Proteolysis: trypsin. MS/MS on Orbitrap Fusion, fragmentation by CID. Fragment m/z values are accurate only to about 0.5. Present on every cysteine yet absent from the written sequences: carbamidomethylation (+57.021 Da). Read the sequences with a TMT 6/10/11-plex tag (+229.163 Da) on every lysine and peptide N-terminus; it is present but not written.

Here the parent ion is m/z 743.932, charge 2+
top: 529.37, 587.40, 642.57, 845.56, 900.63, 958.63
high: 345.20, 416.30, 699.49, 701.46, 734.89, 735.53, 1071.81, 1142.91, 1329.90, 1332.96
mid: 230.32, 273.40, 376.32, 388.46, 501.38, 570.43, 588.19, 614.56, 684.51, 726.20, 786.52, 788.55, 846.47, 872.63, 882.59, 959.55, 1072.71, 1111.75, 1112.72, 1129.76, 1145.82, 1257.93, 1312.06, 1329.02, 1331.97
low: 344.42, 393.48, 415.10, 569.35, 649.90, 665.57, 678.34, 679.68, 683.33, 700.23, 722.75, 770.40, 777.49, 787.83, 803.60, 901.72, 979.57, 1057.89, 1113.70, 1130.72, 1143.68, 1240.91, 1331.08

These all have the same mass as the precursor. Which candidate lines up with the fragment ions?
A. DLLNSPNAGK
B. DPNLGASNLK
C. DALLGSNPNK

C, i.e. DALLGSNPNK.

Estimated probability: 99%
Fragment annotation:
  345.20 b1
  376.32 y1
  416.30 b2
  501.38 a3
  529.37 b3
  569.35 y3-H2O
  570.43 y3-NH3
  587.40 y3
  614.56 a4
  642.57 b4
  684.51 y4-NH3
  699.49 b5
  701.46 y4
  734.89 prec-H2O^2
  770.40 y5-H2O
  786.52 b6
  788.55 y5
  845.56 y6
  846.47 y6 M+1
  872.63 a7
  882.59 b7-H2O
  900.63 b7
  901.72 b7 M+1
  958.63 y7
  959.55 y7 M+1
  979.57 b8-H2O
  1071.81 y8
  1072.71 y8 M+1
  1111.75 b9
  1112.72 b9 M+1
  1142.91 y9